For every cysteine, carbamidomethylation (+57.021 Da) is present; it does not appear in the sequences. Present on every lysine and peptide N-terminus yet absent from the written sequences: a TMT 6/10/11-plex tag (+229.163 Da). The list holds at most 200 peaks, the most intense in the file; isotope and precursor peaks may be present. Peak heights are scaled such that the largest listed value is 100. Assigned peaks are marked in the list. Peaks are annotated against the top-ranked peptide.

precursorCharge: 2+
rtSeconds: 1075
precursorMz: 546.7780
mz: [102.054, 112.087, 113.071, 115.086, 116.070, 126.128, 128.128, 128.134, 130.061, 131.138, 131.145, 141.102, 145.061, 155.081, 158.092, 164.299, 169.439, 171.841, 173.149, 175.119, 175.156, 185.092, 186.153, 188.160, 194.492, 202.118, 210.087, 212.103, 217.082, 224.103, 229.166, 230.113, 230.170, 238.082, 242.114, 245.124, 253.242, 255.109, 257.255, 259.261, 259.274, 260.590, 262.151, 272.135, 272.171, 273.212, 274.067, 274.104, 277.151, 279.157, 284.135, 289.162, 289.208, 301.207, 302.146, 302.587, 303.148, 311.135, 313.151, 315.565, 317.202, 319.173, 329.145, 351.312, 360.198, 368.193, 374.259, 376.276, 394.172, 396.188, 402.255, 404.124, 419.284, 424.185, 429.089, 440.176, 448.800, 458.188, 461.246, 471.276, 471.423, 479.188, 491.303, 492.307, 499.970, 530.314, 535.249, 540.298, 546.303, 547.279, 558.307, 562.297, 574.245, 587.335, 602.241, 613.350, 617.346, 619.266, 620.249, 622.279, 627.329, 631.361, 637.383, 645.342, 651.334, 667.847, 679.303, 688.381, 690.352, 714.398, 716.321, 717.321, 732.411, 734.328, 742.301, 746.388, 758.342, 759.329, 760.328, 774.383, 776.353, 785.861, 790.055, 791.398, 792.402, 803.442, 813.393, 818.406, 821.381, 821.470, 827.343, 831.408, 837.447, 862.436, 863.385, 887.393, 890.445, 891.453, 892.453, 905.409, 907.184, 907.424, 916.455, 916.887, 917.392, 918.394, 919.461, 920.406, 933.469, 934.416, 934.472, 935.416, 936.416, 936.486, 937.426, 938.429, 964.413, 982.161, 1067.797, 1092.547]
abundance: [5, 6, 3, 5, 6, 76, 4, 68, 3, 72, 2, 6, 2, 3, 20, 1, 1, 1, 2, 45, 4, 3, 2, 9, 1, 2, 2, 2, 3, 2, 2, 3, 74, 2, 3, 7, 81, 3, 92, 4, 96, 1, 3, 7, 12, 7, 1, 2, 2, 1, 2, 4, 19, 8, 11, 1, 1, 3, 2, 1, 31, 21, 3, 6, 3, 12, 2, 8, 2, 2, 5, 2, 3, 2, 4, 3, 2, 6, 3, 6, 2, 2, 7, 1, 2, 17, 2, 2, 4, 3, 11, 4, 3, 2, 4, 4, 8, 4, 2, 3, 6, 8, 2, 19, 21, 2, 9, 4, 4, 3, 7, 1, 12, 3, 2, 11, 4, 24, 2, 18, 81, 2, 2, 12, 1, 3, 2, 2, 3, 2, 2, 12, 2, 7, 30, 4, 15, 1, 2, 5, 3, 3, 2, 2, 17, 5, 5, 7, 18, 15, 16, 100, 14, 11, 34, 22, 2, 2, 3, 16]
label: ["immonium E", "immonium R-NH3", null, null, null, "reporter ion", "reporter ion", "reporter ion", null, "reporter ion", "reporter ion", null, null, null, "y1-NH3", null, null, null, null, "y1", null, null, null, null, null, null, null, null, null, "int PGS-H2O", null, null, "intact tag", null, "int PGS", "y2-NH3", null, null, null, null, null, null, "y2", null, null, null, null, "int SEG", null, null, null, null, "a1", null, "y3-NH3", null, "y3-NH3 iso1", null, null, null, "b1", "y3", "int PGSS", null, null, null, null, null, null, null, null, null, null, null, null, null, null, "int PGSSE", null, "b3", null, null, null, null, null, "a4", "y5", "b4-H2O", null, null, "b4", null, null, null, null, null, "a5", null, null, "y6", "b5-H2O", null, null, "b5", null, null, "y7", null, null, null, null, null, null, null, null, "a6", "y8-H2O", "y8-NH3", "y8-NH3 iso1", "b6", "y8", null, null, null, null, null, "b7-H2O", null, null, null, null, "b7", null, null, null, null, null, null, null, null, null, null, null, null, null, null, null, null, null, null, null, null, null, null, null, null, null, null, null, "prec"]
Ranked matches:
  SPGSSEGSR 0.99
Molecular formula: C40[13C]4H74N13[15N]O18
Monoisotopic mass: 1091.5410 Da
Mass error: +0.4 ppm
Source protein: Rho GTPase-activating protein 5 (MGAL_10B048905, A0A8B6EHE7)

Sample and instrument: The sample was taken from Mytilus galloprovincialis. Experimental condition: run type: fraction series; material: gills; mixed conditions: control, solvent control (acetone) and TDCPP 10 µg/L at 7 and 28 days; extract: high pH reversed-phase peptide fraction; fraction: fraction 1. The peptides result from digestion with trypsin. The spectra were recorded on LTQ Orbitrap Elite.